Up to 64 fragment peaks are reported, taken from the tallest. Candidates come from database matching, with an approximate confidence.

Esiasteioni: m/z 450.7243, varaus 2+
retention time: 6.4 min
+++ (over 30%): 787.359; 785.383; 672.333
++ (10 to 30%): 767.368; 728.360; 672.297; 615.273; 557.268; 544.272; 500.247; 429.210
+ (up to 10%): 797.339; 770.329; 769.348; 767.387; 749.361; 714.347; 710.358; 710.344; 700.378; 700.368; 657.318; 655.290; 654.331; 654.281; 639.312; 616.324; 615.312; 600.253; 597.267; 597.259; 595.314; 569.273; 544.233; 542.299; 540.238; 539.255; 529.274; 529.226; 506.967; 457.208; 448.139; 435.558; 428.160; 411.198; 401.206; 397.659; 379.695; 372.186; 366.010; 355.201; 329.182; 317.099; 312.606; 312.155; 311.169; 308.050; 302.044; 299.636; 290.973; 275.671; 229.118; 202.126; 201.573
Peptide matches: {"LDGAKGDAGP": "99%"}
Modified residues: none
Theoretical neutral mass: 899.4349 Da
Explained intensity: 60%
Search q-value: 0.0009
Source protein: Collagen alpha-1(I) chain (Col1a1, P11087)
Position in protein: 262-271
Neutral mass: 899.434 Da
Order taken from the database: K5-G6
Fragment ions:
544.27,y6+
615.31,y7+
672.33,y8+
787.36,y9+
229.12,b2+
542.30,b6+
657.32,b7+
728.36,b8+
785.38,b9+
654.33,y8-H2O+
769.35,y9-H2O+
770.33,y9-NH3+
639.31,b7-H2O+
710.34,b8-H2O+
767.37,b9-H2O+
700.37,a8+
372.19,int(DGAK)

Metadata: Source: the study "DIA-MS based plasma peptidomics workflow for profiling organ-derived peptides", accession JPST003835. Derived from Mus musculus. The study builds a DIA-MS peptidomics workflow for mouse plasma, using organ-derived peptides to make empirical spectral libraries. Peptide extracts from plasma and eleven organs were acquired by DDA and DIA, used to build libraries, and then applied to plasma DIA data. Protease treatment was omitted before the peptides were measured. Mass spectrometer used: timsTOF HT.